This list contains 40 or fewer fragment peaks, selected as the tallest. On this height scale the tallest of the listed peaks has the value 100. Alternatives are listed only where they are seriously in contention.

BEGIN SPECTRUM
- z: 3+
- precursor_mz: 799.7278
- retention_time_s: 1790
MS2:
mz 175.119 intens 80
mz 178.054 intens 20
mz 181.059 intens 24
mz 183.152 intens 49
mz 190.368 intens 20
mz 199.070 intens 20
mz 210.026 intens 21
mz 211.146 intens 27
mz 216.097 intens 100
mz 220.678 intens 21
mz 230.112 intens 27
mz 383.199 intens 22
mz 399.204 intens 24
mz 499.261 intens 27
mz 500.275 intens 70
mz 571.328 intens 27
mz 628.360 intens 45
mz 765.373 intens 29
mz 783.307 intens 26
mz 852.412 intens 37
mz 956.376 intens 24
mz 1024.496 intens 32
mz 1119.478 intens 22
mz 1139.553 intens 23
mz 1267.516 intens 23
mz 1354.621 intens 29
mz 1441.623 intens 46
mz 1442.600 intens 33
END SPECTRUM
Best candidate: SQTPLSTAAVSSQDTASHGAPLDR
Conf.: good
Alternative assignments: none found
Mods: none | Molecular formula: C98H161N31O39 | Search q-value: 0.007 | Protein's organism: Mus musculus
Fragment assignments:
y1	175.119
b2-NH3	199.070
b2	216.097
y7^2	383.199
y4	500.275
y5	571.328
y11	1139.553
y13	1354.621

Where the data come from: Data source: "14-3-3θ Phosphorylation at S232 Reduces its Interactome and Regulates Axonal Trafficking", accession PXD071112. organism=Mus musculus. Recorded for this sample: material: cerebral cortex; genotype: 14-3-3θ S232A knock-in; sex: male; time: 3 months of age; extract: anti-14-3-3θ immunoprecipitation. The peptides result from digestion with trypsin. Fragmentation was carried out by HCD, with LTQ Orbitrap Velos as the instrument.